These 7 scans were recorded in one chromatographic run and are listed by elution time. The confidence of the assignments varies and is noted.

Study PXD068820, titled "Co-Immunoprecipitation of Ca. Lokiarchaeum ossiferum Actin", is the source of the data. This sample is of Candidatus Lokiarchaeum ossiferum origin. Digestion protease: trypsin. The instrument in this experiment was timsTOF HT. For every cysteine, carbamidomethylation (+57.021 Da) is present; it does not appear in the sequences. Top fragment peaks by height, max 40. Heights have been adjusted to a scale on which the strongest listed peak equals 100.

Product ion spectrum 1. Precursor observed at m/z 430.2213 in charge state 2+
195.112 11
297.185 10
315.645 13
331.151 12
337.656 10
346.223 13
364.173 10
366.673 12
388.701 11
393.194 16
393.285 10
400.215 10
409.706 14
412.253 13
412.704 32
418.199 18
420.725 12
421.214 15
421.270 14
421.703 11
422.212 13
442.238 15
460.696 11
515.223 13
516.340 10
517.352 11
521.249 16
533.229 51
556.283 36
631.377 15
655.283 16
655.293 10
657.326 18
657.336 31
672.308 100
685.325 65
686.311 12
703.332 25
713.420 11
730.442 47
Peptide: GIRDNER
Probability: 65%
Runners-up: something else, 35%
Neutral mass: 858.428 Da
Peak labels:
393.19,y6-NH3++
418.20,y3
421.21,prec-H2O++
421.70,prec-NH3++
442.24,b4
515.22,y4-H2O
533.23,y4
556.28,b5
657.33,a6
672.31,y5-NH3
685.33,b6

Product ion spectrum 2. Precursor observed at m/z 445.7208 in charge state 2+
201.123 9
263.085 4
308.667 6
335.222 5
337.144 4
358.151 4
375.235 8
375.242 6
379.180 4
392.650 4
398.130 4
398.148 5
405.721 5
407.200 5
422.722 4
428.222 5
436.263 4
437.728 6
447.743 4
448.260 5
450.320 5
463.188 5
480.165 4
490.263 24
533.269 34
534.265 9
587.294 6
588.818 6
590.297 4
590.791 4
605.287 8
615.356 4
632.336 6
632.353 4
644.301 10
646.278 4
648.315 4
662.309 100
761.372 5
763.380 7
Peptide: EVGDDVTR
Probability: 90%
Mods: none
Calculated monoisotopic mass: 889.4141 Da
Neutral mass: 889.427 Da
Peak labels:
201.12,a2
375.24,y3
490.26,y4
605.29,y5
644.30,y6-H2O
662.31,y6
761.37,y7

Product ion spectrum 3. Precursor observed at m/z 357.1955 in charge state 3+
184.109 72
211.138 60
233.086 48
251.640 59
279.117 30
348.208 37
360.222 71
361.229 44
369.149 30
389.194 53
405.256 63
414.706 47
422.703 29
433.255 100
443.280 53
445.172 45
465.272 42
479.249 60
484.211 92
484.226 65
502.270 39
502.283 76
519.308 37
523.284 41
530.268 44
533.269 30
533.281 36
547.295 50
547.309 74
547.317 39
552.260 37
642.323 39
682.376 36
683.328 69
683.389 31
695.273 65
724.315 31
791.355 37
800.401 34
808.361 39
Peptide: IRYNYNVK
Probability: 60%
Runners-up: something else, 40%
Neutral mass: 1068.565 Da
Peak labels:
360.22,y3
405.26,a3
433.26,b3
523.28,y4
530.27,b4-NH3
547.30,b4

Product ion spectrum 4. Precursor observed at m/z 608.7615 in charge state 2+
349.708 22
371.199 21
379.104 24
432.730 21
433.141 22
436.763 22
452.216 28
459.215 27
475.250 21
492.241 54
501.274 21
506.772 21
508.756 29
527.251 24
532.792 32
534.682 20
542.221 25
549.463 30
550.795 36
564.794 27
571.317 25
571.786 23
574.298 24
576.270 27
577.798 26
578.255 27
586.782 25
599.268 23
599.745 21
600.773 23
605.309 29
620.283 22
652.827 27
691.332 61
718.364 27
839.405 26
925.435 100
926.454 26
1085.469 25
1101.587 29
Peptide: MCSFAQESTR
Probability: 75%
Runners-up: something else, 25%
Neutral mass: 1215.508 Da
Peak labels:
379.10,b3
492.24,y4
599.75,prec-H2O++
691.33,y6
925.44,y8
1085.47,y9

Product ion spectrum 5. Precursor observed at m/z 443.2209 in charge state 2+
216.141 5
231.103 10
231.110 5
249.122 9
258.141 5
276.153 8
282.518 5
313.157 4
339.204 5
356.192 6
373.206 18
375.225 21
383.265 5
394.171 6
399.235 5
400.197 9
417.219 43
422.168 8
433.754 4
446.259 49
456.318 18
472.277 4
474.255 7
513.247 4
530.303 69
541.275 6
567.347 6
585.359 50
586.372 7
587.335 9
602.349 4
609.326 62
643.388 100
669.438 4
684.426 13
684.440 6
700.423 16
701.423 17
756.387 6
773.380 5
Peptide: EFYAVEK
Probability: 95%
Mods: none
Calculated monoisotopic mass: 884.4280 Da
Neutral mass: 884.427 Da
Peak labels:
249.12,a2
258.14,y2-H2O
276.15,y2
375.23,y3
422.17,b3-H2O
446.26,y4
609.33,y5
756.39,y6

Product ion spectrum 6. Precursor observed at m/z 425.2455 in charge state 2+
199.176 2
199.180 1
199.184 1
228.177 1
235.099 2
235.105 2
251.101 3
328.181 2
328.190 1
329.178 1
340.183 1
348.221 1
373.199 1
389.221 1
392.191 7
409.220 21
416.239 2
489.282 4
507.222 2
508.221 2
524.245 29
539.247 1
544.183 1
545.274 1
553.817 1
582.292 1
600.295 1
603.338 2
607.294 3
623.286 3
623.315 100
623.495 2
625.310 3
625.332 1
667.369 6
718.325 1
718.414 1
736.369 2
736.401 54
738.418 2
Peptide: ILVDYAR
Probability: 85%
Runners-up: something else, 15%
Mods: none
Calculated monoisotopic mass: 848.4756 Da
Neutral mass: 848.476 Da
Peak labels:
199.18,a2
392.19,y3-NH3
409.22,y3
416.24,prec-H2O++
507.22,y4-NH3
524.25,y4
623.32,y5
736.40,y6

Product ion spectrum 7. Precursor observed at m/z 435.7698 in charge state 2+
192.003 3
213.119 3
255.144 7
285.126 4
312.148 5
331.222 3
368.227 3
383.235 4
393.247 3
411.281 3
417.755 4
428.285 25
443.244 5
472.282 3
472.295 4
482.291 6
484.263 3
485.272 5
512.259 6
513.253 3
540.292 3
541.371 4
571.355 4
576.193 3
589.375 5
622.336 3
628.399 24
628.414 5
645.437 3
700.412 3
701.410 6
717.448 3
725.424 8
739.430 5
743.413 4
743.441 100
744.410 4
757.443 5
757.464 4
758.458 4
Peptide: IESLPLAK
Probability: 90%
Mods: none
Calculated monoisotopic mass: 869.5222 Da
Neutral mass: 869.525 Da
Peak labels:
428.29,y4
443.24,b4
541.37,y5
628.40,y6
739.43,y7-H2O
757.44,y7